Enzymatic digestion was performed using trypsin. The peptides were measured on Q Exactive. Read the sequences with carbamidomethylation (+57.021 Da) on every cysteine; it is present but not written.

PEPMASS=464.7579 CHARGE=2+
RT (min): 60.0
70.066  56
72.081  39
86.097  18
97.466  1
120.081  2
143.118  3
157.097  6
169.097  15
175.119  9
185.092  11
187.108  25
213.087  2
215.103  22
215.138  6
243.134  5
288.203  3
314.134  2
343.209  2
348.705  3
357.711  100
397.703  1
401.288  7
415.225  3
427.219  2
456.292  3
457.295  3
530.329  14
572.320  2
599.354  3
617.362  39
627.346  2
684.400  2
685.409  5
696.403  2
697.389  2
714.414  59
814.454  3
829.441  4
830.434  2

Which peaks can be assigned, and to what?
P immonium at 70.07 | V immonium at 72.08 | L/I immonium at 86.10 | internal PS-CO at 157.10 | y1 at 175.12 | internal PS at 185.09 | a2 at 187.11 | internal DP at 213.09 | b2 at 215.10 | internal EL-CO at 215.14 | internal EL at 243.13 | y2 at 288.20 | internal PSE at 314.13 | y6-H2O 2+ at 348.71 | y6 2+ at 357.71 | y3 at 401.29 | y7 2+ at 415.23 | internal PSEL at 427.22 | y4 at 530.33 | y5-H2O at 599.35 | y5 at 617.36 | y6-H2O at 696.40 | y6-NH3 at 697.39 | y6 at 714.41 | y7 at 829.44

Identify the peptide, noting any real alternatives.
VDPSELLR (99%)

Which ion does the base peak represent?
The signal at m/z 357.711 corresponds to y6 2+, namely the last 6 residues (PSELLR), charge 2+.

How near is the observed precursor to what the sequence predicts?
By calculation the m/z is 464.7585, which means an error of -1.4 ppm.